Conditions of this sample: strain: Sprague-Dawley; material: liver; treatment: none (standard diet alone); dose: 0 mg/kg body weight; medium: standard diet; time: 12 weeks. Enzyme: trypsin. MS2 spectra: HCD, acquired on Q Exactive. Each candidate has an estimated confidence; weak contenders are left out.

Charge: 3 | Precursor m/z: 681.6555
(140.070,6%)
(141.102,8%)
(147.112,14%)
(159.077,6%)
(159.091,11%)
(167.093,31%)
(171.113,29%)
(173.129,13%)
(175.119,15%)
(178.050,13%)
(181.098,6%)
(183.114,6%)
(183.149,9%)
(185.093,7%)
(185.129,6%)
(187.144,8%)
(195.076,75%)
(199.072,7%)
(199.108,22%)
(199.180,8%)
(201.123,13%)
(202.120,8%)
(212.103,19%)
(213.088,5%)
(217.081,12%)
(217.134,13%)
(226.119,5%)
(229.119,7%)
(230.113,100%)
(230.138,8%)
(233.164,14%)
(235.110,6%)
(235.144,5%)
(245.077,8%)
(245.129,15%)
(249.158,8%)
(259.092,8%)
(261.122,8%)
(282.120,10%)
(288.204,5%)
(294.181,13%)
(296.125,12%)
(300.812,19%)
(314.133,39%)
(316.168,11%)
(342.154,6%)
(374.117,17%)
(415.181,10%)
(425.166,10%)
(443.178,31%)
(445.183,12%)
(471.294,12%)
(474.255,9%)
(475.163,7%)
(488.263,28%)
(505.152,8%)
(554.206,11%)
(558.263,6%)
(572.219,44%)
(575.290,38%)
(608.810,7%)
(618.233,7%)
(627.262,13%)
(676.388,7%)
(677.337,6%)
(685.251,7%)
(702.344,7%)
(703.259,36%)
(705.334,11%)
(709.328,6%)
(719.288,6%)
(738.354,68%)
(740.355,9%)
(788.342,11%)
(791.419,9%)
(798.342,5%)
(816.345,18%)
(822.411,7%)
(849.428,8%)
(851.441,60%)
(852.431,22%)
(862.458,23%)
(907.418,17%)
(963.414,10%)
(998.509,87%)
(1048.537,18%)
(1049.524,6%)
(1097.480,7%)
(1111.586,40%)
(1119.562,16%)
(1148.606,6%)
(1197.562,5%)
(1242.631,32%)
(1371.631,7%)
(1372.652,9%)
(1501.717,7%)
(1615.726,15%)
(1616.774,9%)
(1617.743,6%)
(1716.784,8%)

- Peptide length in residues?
  The peptide has 16 residues.

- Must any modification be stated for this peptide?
  Yes, the following: carbamidomethylation on H14.

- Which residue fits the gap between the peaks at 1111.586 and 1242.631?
  Gap of 131.045 observed, consistent with residue mass 131.040 for methionine (M).

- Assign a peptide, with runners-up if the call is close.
    TQPTDEEMLFIYSH(+57.02)FK	high, 90%

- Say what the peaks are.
  147.112 y1; 202.120 a2; 212.103 b2-H2O; 213.088 b2-NH3; 230.113 b2; 294.181 y2; 296.125 int. PTD-H2O; 314.133 int. PTD; 374.117 int. DEE; 443.178 int. PTDE; 445.183 int. YSH(+57.02); 475.163 int. TDEE; 488.263 y3; 558.263 y4-NH3; 572.219 int. PTDEE; 575.290 y4; 677.337 y10-H2O^2+; 703.259 int. PTDEEM; 738.354 y5; 851.441 y6; 907.418 y14^2+; 998.509 y7; 1111.586 y8; 1242.631 y9; 1615.726 y12; 1716.784 y13

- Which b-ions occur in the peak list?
  b2.

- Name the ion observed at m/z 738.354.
  Ion: y5. m/z: 738.354. Corresponds to the last 5 residues (YSHFK), charge 1+.